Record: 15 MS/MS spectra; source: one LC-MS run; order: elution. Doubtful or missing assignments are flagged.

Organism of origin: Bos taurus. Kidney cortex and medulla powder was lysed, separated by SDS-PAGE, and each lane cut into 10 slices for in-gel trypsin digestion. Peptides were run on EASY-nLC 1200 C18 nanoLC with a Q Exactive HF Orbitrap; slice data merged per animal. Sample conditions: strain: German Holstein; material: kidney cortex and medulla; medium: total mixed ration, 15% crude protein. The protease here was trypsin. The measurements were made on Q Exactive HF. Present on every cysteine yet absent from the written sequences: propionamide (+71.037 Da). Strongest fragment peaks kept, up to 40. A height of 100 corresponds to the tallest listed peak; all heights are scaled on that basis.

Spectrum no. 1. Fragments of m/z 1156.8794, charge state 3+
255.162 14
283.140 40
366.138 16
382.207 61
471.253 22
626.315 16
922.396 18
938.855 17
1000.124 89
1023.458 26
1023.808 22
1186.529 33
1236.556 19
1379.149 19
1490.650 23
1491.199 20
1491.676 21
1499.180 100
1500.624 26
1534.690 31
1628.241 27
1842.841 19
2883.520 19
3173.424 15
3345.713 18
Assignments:
y18 1842.841
y24²⁺ 1186.529
y31²⁺ 1499.180
y32²⁺ 1534.690
b5 471.253
b3-H2O 283.140
b4-H2O 382.207
Suggested sequence: NVSVAPGSADVVANGEGTPGDEQAENKGEDQAGAVK at M+1 (prob. 60%)

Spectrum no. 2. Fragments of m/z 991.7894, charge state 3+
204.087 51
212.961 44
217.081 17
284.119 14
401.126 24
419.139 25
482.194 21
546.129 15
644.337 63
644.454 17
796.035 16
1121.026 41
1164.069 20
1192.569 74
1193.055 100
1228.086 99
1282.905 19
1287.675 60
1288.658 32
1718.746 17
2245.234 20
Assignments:
y11 1287.675
y11²⁺ 644.337
y22²⁺ 1164.069
y23²⁺ 1192.569
y24²⁺ 1228.086
b2 217.081
b4 419.139
b4-H2O 401.126
Suggested sequence: SEDSVAGSGAEHAASEAEPGKEESWVSIR at M+1 (prob. 60%)

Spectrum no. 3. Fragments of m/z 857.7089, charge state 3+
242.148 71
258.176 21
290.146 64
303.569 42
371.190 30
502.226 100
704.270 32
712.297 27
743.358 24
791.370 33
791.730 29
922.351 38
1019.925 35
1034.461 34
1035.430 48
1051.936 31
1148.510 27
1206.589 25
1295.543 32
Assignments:
y2 290.146
y4 502.226
y6 704.270
y7 922.351
y8 1035.430
y9 1148.510
b2 242.148
b3 371.190
b12²⁺ 712.297
Suggested sequence: LQEVPHEGPM(ox)CDLLW(diox)SDPDDR (prob. 35%)

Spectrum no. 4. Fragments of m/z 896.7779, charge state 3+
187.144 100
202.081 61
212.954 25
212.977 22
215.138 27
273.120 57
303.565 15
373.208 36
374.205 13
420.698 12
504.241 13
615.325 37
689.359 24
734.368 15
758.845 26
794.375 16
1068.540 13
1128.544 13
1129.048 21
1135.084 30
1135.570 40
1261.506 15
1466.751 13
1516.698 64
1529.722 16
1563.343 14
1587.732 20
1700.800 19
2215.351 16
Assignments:
y7 734.368
y14 1516.698
y14²⁺ 758.845
y15 1587.732
y15²⁺ 794.375
y16 1700.800
y22²⁺ 1135.084
b2 202.081
b3 273.120
int. TGTI 373.208
Suggested sequence: NSAFPTGTIVLAPSGW(ox)TTHSISNGEK (prob. 25%); or NSAFPTGTIVLAPSGWTTH(ox)SISNGEK (prob. 5%); or NSAFPTGTIVLAP(ox)SGWTTHSISNGEK (prob. 5%)

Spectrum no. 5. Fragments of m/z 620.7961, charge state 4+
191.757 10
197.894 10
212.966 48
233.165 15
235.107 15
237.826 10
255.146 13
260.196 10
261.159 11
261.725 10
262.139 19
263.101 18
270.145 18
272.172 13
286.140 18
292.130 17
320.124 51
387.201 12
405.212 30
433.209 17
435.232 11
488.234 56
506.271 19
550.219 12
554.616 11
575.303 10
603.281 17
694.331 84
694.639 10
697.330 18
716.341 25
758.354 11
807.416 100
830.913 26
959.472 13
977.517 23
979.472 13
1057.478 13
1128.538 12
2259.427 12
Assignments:
y2 262.139
y4 488.234
y8 959.472
y12²⁺ 697.330
y15²⁺ 830.913
b4 550.219
Suggested sequence: EEYQPATPGLGMFVEVKDPEDK at M+1 (prob. 90%)

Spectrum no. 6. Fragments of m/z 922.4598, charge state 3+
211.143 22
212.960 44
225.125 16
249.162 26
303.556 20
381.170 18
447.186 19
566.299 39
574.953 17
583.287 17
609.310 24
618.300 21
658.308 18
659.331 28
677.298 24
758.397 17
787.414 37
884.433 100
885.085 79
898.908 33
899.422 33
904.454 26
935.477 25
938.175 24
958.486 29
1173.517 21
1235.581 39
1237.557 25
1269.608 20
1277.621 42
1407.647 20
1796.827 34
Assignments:
y4 609.310
y10 1235.581
y10²⁺ 618.300
y15 1796.827
y15²⁺ 898.908
y22²⁺ 1277.621
y23³⁺ 884.433
b2 211.143
int. PGEY 447.186
Suggested sequence: LPPGEYIVVPSTFEPNKDGDFCIR at M+1 (prob. 60%)

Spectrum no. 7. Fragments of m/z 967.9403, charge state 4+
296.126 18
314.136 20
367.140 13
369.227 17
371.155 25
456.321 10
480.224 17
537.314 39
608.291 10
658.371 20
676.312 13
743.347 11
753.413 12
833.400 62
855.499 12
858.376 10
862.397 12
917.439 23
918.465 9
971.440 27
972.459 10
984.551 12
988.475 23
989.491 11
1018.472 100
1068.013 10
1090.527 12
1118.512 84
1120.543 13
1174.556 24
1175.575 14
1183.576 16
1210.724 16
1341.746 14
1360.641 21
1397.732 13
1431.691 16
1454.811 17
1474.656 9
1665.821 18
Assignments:
y5 658.371
y8 917.439
y9 988.475
y10 1174.556
y11 1360.641
y12 1431.691
y14 1665.821
y14²⁺ 833.400
y18²⁺ 1018.472
y19²⁺ 1068.013
b6 743.347
b7 858.376
b8 971.440
b9 1118.512
b10²⁺ 608.291
a9 1090.527
int. PDT-H2O 296.126
int. PDT 314.136
int. PASD 371.155
Suggested sequence: TVEFHEDLFPDTAGCVPASDPHAWWAGSDQQVQR at M+1 (prob. 90%)

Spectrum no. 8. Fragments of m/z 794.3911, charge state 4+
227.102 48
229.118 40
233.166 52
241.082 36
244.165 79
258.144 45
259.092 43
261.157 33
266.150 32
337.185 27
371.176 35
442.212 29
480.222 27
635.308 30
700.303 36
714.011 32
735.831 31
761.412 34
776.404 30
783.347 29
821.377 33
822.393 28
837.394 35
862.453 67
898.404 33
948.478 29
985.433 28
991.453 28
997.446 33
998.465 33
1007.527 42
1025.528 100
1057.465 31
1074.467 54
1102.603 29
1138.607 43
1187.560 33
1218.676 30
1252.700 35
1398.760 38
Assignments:
y2 244.165
y8 761.412
y9 862.453
y10 1025.528
y11 1138.607
y13 1398.760
b2 259.092
b6 700.303
y10-H2O 1007.527
b2-H2O 241.082
int. PVC 371.176
int. PVCA 442.212
Suggested sequence: EEPVCAPESM(ox)GSEDILFLLYTSGSTGKPK at M+2 (prob. 85%)

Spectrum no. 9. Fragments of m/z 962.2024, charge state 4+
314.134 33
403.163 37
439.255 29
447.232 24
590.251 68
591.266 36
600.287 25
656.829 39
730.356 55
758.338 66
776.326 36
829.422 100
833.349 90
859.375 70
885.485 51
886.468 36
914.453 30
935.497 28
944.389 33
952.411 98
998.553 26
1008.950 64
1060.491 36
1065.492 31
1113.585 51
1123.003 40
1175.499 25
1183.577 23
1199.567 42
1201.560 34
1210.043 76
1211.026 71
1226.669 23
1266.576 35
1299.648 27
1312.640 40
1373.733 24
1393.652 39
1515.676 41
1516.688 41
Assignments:
y5 590.251
y6 776.326
y7 833.349
y9 1060.491
y10 1175.499
y13 1515.676
y13²⁺ 758.338
y15²⁺ 859.375
y16²⁺ 952.411
y17²⁺ 1008.950
y18²⁺ 1065.492
y19²⁺ 1123.003
y20²⁺ 1210.043
y21²⁺ 1266.576
b6 730.356
b7 829.422
b11 1199.567
b11²⁺ 600.287
b12 1312.640
b12²⁺ 656.829
b16²⁺ 914.453
y8-NH3 944.389
y24-NH3²⁺ 1393.652
int. PTD 314.134
int. LCD 403.163
y13+i 1516.688
Suggested sequence: IM(ox)RPTDVPDTGLLCDLLWSDPDKDVQGWGENDR at M+2 (prob. 95%)

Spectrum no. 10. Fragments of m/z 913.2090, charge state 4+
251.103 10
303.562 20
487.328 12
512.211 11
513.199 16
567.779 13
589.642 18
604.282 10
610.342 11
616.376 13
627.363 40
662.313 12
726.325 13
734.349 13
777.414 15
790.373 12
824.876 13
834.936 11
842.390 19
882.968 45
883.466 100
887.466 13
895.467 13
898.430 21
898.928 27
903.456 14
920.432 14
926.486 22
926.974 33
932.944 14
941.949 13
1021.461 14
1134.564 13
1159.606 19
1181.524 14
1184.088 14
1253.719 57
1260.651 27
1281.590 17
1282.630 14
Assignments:
y4 487.328
y5 616.376
y11 1253.719
y11²⁺ 627.363
y15²⁺ 777.414
y16²⁺ 834.936
y17²⁺ 883.466
y18²⁺ 926.974
y22²⁺ 1184.088
b10 1021.461
b11 1134.564
b11²⁺ 567.779
b12 1281.590
b13²⁺ 734.349
b16²⁺ 898.430
b17²⁺ 941.949
b17-H2O²⁺ 932.944
b16²⁺+i 898.928
Suggested sequence: FNGGGHINHSIFWTNLSPN(deam)GGGEPQGELLEAIKR at M+2 (prob. 80%)

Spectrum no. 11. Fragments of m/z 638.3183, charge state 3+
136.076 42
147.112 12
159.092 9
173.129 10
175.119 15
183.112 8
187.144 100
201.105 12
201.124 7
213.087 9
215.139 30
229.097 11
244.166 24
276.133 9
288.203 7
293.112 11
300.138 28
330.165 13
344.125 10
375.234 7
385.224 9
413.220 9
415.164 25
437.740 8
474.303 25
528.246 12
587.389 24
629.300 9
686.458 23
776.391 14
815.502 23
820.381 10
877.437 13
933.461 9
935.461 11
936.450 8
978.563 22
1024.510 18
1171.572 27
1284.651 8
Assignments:
y1 147.112
y2 244.166
y8 776.391
y9 877.437
y10 1024.510
y11 1171.572
y12 1284.651
b2 215.139
b3 330.165
b6 629.300
a2 187.144
int. PMA 300.138
int. DPM 344.125
int. PMAI 413.220
int. DPMA 415.164
Suggested sequence: TLDPMAIFFTSGT(-h2o)TGFPK (prob. 35%); or TLDPMAIFFTSGTT(-h2o)GFPK (prob. 35%); or TLDPMAIFFTS(-h2o)GTTGFPK (prob. 15%)

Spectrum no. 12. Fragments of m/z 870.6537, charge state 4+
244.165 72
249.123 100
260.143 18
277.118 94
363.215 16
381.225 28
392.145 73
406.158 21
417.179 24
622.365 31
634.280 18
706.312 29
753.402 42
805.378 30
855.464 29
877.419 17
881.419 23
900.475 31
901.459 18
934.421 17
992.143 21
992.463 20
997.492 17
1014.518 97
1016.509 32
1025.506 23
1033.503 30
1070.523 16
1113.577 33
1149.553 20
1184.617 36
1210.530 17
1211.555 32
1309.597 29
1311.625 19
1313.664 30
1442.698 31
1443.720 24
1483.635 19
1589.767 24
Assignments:
y2 244.165
y3 381.225
y5 622.365
y6 753.402
y7 900.475
y8 1014.518
y9 1113.577
y10 1184.617
y11 1313.664
y12 1442.698
y13 1589.767
b2 277.118
b3 392.145
b10 1210.530
b11 1309.597
b12 1483.635
y3-H2O 363.215
y8-NH3 997.492
a2 249.123
int. FEE 406.158
int. CLE 417.179
int. PEHLND 706.312
Suggested sequence: FEDLPEHLNDVCLEYFEEAVNFMLQHPK at M+2 (prob. 98%)

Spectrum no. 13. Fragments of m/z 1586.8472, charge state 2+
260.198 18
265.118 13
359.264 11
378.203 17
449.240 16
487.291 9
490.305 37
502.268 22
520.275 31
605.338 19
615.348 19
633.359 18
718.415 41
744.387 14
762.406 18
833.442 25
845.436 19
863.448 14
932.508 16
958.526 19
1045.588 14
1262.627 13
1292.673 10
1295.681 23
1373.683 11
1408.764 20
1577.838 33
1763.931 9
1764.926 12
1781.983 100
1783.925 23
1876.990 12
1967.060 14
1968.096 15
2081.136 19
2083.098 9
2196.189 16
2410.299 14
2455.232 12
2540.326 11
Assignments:
y2 260.198
y3 359.264
y4 490.305
y5 605.338
y6 718.415
y7 833.442
y8 932.508
y9 1045.588
y11 1295.681
y12 1408.764
y15 1781.983
y17 1967.060
y18 2081.136
y19 2196.189
y21 2410.299
b2 265.118
b3 378.203
b4 449.240
b5 520.275
b6 633.359
b7 762.406
b8 863.448
b12 1262.627
b14²⁺ 744.387
b16 1763.931
b17 1876.990
y15-NH3 1764.926
b5-H2O 502.268
b6-H2O 615.348
b8-H2O 845.436
b9-H2O 958.526
b13-NH3 1373.683
parent-NH3²⁺ 1577.838
int. PYII 487.291
Suggested sequence: TYLAALETLDNGKPYIISYLVDLDMVLK at M+1 (prob. 98%)

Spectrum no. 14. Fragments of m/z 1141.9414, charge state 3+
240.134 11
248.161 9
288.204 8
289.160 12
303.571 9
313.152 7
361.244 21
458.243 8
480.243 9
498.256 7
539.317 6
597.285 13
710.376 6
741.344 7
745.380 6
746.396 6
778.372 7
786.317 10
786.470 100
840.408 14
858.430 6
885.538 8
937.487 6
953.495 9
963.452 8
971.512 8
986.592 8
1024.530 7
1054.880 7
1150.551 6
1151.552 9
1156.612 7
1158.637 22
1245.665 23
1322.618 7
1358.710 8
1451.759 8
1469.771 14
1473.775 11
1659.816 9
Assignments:
y2 248.161
y3 361.244
y7 786.470
y8 885.538
y9 986.592
y11 1158.637
y12 1245.665
y14 1473.775
b9 858.430
b10 971.512
b15 1469.771
b5-H2O 498.256
b8-H2O 741.344
b9-H2O 840.408
b10-H2O 953.495
b11-H2O 1024.530
b15-H2O 1451.759
int. PAA 240.134
int. PQS 313.152
int. PQSIL 539.317
int. PAAIED 597.285
Suggested sequence: EATTLAN(deam)GVLASLNLPAAIEDLSGDTVPQSILTK (prob. 85%)

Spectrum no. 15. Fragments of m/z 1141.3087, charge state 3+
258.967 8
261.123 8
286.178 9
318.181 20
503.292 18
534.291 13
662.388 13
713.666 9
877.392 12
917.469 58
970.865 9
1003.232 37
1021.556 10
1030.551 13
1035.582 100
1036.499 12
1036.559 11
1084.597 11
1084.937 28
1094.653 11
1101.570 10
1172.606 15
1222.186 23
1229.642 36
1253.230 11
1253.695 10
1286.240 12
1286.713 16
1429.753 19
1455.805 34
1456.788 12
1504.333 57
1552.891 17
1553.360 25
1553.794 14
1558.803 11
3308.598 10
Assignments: none
Suggested sequence: no reliable match